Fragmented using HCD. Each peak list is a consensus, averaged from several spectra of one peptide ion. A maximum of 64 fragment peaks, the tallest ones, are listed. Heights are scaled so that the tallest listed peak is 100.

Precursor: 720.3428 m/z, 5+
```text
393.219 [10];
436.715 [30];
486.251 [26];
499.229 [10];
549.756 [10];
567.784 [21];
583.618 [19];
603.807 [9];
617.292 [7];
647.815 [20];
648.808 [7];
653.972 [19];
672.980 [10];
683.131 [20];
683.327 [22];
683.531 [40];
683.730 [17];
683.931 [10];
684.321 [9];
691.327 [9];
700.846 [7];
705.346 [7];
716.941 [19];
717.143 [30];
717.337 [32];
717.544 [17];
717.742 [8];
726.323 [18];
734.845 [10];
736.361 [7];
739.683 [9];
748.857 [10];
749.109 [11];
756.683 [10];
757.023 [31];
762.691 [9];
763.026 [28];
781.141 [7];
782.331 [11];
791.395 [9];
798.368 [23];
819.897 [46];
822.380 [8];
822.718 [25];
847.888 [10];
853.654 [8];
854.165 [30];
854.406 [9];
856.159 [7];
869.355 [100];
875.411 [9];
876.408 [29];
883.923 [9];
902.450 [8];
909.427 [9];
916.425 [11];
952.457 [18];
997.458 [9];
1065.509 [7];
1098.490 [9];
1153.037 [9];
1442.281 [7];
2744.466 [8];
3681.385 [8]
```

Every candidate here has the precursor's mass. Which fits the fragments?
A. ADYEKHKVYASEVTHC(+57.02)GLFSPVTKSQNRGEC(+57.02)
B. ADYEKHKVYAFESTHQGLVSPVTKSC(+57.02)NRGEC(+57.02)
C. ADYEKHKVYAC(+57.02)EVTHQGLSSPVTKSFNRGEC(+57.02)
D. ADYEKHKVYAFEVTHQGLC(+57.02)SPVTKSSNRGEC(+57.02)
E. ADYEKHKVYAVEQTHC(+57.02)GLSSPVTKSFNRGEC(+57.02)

C, ADYEKHKVYAC(+57.02)EVTHQGLSSPVTKSFNRGEC(+57.02). Ion matches (b and y): 7 for A, 6 for B, 26 for C, 6 for D and 22 for E.

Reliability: secure, 99%
Peak annotations: b7 2+ = 436.715, b8 2+ = 486.251, y8 2+ = 499.229, y9 2+ = 549.756, b9 2+ = 567.784, y11 2+ = 647.815, b16 3+ = 653.972, b17 3+ = 672.980, y29 5+ = 683.131, b11 2+ = 683.327, y12 2+ = 691.327, precursor-NH3 5+ = 716.941, precursor-NH3 5+ M+1 = 717.143, precursor-NH3 5+ M+2 = 717.337, precursor-NH3 5+ M+3 = 717.544, b6-H2O = 726.323, y13 2+ = 734.845, b19 3+ = 739.683, y6 = 782.331, y14 2+ = 791.395, y21 3+ = 798.368, y15 2+ = 819.897, b14 2+ = 847.888, b7-H2O = 854.406, y7 = 869.355, y16-NH3 2+ = 875.411, y23 3+ = 876.408, y16 2+ = 883.923, y24 3+ = 909.427, b15 2+ = 916.425, y17 2+ = 952.457, y8 = 997.458, b18 2+ = 1065.509, y9 = 1098.490